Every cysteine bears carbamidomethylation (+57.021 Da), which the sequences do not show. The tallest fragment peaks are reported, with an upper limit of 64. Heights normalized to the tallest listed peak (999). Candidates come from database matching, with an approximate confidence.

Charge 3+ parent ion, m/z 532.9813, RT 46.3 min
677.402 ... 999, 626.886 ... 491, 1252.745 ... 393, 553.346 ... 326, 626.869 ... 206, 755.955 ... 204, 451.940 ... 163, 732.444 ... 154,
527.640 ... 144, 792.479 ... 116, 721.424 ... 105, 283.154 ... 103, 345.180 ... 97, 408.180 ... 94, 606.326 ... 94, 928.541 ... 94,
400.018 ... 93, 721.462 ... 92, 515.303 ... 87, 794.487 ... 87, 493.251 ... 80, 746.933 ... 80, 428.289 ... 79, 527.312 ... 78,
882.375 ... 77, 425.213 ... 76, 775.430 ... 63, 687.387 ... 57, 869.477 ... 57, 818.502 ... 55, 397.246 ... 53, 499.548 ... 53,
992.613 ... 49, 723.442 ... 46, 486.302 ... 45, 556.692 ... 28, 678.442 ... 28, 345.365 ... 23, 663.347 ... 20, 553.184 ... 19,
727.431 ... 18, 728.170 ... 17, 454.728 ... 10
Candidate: SGVTFLSIAHRPALK (0.90)
Theoretical neutral mass: 1595.9148 Da; Explained intensity: 55%; Backbone bonds with an ion: 6 of 14; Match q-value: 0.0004; Protein's organism: Chlamydomonas reinhardtii; Precursor neutral mass: 1595.922 Da
Assigned peaks: 428.289 is y(4), 792.479 is y(7), 992.613 is y(9), 553.346 is y(10) 2+, 1252.745 is y(11), 626.886 is y(11) 2+, 677.402 is y(12) 2+, 451.940 is y(12) 3+, 345.180 is b(4), 746.933 is y(14)-NH3 2+, 527.312 is precursor-NH3 3+

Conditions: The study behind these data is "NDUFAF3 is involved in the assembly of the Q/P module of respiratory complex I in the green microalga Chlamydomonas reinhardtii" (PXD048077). The analysed material came from Chlamydomonas reinhardtii. Sample details: material: purified mitochondria; extract: immunoprecipitation eluate. The enzyme used for digestion was trypsin. The peptides were measured on Q Exactive.